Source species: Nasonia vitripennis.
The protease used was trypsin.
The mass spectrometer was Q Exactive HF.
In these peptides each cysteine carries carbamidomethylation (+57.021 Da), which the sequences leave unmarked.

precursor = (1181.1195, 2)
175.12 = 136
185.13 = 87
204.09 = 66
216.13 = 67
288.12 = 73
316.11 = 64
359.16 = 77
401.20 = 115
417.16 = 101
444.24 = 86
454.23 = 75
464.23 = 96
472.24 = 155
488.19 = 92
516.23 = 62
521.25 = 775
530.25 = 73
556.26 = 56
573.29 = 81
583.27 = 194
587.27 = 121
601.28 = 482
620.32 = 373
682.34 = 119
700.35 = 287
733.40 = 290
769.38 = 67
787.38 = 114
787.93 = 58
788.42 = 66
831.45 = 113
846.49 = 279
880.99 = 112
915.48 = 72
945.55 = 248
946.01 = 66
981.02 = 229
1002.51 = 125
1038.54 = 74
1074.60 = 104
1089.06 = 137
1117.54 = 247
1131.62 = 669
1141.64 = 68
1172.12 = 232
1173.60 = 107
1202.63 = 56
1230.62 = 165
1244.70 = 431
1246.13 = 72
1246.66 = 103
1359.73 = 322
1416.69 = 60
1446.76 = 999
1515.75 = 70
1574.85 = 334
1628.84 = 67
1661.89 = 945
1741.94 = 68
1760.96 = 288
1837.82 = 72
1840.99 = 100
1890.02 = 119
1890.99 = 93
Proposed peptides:
  ALTDAEVSKSDIGEVLLVGGMTR	99%
PTMs: none
Molecular formula: C100H173N27O36S
Calculated monoisotopic mass: 2360.2257 Da
Error: -0.5 ppm
Explained intensity: 89%
Bonds covered: 19 of 22
Source protein: Heat shock 70 kDa protein cognate 5 (A0A7M7LL53)
Location: 374-396
Taxon: Nasonia vitripennis
Ions assigned:
m/z 175.12: y1
m/z 185.13: b2
m/z 216.13: int(SK)
m/z 288.12: int(TDA)
m/z 316.11: int(DAE)
m/z 401.20: b4
m/z 417.16: int(TDAE)
m/z 444.24: a5
m/z 454.23: b5-H2O
m/z 464.23: y4
m/z 472.24: b5
m/z 521.25: y5
m/z 573.29: a6
m/z 583.27: b6-H2O
m/z 601.28: b6
m/z 620.32: y6
m/z 682.34: b7-H2O
m/z 700.35: b7
m/z 733.40: y7
m/z 769.38: b8-H2O
m/z 787.38: b8
m/z 787.93: y15^2+
m/z 831.45: y16^2+
m/z 846.49: y8
m/z 880.99: y17^2+
m/z 915.48: b9
m/z 945.55: y9
m/z 981.02: y19^2+
m/z 1002.51: b10
m/z 1038.54: y20^2+
m/z 1074.60: y10
m/z 1089.06: y21^2+
m/z 1117.54: b11
m/z 1131.62: y11
m/z 1172.12: precursor-H2O^2+
m/z 1202.63: a12
m/z 1230.62: b12
m/z 1244.70: y12
m/z 1359.73: y13
m/z 1416.69: b14
m/z 1446.76: y14
m/z 1515.75: b15
m/z 1574.85: y15
m/z 1628.84: b16
m/z 1661.89: y16
m/z 1741.94: b17
m/z 1760.96: y17
m/z 1840.99: b18